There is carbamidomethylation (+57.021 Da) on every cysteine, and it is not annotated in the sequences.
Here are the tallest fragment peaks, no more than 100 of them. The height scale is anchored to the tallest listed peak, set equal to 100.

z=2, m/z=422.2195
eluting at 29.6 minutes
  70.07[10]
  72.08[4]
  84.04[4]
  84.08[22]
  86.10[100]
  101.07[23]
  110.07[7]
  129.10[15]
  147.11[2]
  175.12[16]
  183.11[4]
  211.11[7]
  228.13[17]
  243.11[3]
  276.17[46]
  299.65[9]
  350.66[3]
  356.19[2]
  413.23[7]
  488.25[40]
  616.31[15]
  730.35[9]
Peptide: LNQPDTR
Estimated confidence: 0.99
Mods: none
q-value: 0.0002
Protein match: Glutathione S-transferase family protein (PP_1347, Q88N68)
Taxon: Pseudomonas putida
Observed mass: 842.424 Da
Order taken from the database: P4-D5
Ions assigned: 86.10 -> L/I immonium, 276.17 -> y2, 488.25 -> y4, 101.07 -> Q immonium, 228.13 -> b2, 175.12 -> y1, 616.31 -> y5, 70.07 -> P immonium, 730.35 -> y6, 299.65 -> y5-H2O^2+, 211.11 -> b2-NH3, 84.04 -> Q-NH3 immonium, 243.11 -> int. NQ, 356.19 -> b3

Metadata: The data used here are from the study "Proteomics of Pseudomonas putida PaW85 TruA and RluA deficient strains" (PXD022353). The specimen is from Pseudomonas putida KT2440. Recorded for this sample: strain: PaW85 (KT2440 isogenic); material: whole cells; genotype: wild type; medium: M9 glucose + casamino acids; time: mid-log phase. Digest: trypsin. MS/MS acquired on LTQ Orbitrap XL.